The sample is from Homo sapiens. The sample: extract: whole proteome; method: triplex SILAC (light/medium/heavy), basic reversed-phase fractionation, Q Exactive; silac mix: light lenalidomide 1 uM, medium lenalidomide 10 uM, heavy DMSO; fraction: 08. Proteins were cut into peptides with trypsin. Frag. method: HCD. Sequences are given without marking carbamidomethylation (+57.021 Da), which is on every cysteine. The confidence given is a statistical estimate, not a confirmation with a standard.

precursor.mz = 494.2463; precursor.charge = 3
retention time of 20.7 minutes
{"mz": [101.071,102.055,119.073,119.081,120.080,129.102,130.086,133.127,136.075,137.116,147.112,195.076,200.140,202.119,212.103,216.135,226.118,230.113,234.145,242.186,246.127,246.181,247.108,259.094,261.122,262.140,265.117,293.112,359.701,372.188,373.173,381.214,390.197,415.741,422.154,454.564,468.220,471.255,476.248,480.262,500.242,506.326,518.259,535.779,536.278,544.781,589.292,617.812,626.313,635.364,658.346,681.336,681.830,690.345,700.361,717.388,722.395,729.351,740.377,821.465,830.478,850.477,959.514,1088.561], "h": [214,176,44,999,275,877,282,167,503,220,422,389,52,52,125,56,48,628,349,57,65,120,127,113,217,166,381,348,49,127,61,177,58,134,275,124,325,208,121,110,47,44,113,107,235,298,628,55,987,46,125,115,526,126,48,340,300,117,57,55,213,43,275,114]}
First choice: TQYEELKAQQDK (confidence 0.99)
Modifications: none
Chemical formula: C63H101N17O24
Explained intensity: 65%
Bonds covered: 11 of 11
Protein: Nucleoprotein TPR (TPR, P12270)
Location: 1443-1454
Measured neutral mass: 1479.717 Da
Labelled peaks: 101.071 (Q immonium), 102.055 (E immonium), 129.102 (y1-18), 130.086 (y1-17), 136.075 (Y immonium), 147.112 (y1), 200.140 (int. KA), 202.119 (a2), 212.103 (b2-18), 230.113 (b2), 242.186 (int. LK), 259.094 (int. EE), 262.140 (y2), 265.117 (int. YE-28), 293.112 (int. YE), 372.188 (y3-18), 373.173 (y3-17), 390.197 (y3), 415.741 (y7^2), 422.154 (int. YEE), 471.255 (y8-18^2), 480.262 (y8^2), 500.242 (y4-18), 518.259 (y4), 535.779 (y9-18^2), 544.781 (y9^2), 589.292 (y5), 626.313 (y10^2), 681.336 (y11-18^2), 681.830 (y11-17^2), 690.345 (y11^2), 700.361 (y6-17), 717.388 (y6), 830.478 (y7), 959.514 (y8), 1088.561 (y9)